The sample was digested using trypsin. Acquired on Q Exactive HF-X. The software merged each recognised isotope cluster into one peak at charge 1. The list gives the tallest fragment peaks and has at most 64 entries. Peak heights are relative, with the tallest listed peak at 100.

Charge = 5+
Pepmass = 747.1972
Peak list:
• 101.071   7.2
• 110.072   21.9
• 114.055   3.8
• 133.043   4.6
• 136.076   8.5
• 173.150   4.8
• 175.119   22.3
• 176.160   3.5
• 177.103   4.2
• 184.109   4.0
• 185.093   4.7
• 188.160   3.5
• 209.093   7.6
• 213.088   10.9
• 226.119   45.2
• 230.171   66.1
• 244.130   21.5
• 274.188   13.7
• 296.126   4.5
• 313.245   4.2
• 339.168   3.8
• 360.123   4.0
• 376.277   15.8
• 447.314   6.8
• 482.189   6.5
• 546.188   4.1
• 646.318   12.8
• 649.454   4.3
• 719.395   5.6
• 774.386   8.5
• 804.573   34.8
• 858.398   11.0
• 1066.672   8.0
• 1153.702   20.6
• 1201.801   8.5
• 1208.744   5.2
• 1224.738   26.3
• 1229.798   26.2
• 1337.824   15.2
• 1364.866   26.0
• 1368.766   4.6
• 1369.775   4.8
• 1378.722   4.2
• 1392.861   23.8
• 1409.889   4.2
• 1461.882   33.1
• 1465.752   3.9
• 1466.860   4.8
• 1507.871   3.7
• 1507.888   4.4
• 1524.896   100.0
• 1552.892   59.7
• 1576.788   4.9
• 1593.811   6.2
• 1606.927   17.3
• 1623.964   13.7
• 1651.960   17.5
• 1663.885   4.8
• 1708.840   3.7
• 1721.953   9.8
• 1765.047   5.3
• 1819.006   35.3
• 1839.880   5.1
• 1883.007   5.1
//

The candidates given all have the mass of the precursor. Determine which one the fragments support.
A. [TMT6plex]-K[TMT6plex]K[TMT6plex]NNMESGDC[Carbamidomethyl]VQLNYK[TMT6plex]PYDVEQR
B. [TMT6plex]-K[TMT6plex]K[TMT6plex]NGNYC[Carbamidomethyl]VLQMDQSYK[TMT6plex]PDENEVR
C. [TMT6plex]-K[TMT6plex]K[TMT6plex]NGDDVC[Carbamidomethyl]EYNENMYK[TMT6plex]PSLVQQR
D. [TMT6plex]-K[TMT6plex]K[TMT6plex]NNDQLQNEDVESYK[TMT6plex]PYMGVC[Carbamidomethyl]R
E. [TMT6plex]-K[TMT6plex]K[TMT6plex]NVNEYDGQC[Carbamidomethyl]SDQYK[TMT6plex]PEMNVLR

Final answer: B, [TMT6plex]-K[TMT6plex]K[TMT6plex]NGNYC[Carbamidomethyl]VLQMDQSYK[TMT6plex]PDENEVR.

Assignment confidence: 99%
Annotated peaks: immonium Q 101.071, immonium C(cam) 133.043, immonium Y 136.076, y1+ 175.119, tag ion 230.171, y2+ 274.188, y5+ 646.318, y7+ 858.398, a5+ 1201.801, b5+ 1229.798, a6+ 1364.866, y9+ 1378.722, b6+ 1392.861, y10+ 1465.752, a7+ 1524.896, b7+ 1552.892, y11-NH3+ 1576.788, y11+ 1593.811, a8+ 1623.964, b8+ 1651.960, y12+ 1708.840, b9+ 1765.047, y13+ 1839.880